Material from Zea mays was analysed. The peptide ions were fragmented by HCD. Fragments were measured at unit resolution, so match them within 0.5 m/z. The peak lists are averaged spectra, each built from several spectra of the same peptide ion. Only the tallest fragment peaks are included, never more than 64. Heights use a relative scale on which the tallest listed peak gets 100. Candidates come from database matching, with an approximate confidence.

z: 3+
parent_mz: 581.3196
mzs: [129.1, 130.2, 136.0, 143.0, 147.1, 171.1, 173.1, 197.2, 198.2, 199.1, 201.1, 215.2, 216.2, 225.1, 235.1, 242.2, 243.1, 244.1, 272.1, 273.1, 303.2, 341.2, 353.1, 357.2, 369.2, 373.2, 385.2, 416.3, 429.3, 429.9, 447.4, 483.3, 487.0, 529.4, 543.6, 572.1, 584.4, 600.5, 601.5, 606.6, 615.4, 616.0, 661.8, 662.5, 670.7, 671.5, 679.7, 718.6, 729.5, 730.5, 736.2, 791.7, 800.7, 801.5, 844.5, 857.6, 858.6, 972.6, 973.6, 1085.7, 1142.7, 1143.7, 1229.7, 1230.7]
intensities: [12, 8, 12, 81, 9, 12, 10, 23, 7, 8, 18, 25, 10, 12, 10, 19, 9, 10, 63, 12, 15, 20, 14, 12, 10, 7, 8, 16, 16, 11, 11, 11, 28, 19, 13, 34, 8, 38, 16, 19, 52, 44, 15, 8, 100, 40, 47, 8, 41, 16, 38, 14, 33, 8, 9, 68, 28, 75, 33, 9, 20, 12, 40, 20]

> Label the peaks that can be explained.
129.1 = y1-H2O, 143.0 = b2, 147.1 = y1, 244.1 = a3, 272.1 = b3, 303.2 = y2, 385.2 = b4, 416.3 = y3, 429.3 = y8++, 487.0 = y9++, 529.4 = y4, 543.6 = y10++, 572.1 = y11++ or b12++, 600.5 = y5, 601.5 = y5 isotope, 606.6 = y12-H2O++, 615.4 = y12++, 679.7 = y13++, 729.5 = y6, 730.5 = y6 isotope, 736.2 = y14++, 791.7 = y15-H2O++, 800.7 = y15++ or y7, 857.6 = y8, 858.6 = y8 isotope, 972.6 = y9, 973.6 = y9 isotope, 1085.7 = y10, 1142.7 = y11, 1143.7 = y11 isotope, 1229.7 = y12, 1230.7 = y12 isotope

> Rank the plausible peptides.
{"AAEIQSGIDGAEALIRK": "99%"}

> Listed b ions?
b2, b3 and b4.